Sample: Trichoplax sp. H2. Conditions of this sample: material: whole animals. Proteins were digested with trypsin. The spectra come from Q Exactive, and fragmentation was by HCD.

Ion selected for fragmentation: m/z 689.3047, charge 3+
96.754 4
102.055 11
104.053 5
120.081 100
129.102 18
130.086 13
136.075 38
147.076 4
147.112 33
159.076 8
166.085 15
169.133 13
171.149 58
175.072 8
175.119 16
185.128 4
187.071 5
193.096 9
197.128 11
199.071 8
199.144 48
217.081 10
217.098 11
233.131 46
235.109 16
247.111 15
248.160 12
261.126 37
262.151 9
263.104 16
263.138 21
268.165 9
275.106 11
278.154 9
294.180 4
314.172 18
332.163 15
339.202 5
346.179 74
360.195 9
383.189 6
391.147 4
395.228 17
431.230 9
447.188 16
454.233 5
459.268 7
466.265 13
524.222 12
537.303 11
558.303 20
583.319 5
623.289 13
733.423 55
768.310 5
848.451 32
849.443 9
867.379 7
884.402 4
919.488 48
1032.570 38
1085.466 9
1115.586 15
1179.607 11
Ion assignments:
m/z 147.112: y1+ +K
m/z 278.154: y2+ +M
m/z 524.222: y4+ +DM
m/z 623.289: y5+ +V
m/z 884.402: y7+ +NF
m/z 175.072: b2+ +SS
m/z 391.147: b4+ +SE
m/z 129.102: y1-H2O+
m/z 130.086: y1-NH3+
m/z 261.126: y2-NH3+
m/z 867.379: y7-NH3+
m/z 147.076: a2+
m/z 102.055: E immonium
m/z 104.053: M immonium
m/z 120.081: F immonium
m/z 136.075: Y immonium
ID: SSSEIGYDAASNNFVDMMK (prob. 0.90)
Modified residues: none; Calculated monoisotopic mass: 2064.8769 Da; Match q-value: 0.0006; Protein match: Heat shock protein 60 (TRIADDRAFT_54071, B3RR11)
Probable co-eluting peptide: VVM[+15.9949]LADPVAAFTK, 2+, precursor 689.38. Ions: b2+ 199.144, y2+ 248.160, b3+ 346.179, y3+ 395.228, y4+ 466.265, y5+ 537.303, y7+ 733.423, y8+ 848.451, y9+ 919.488, y10+ 1032.570, y11+ 1179.607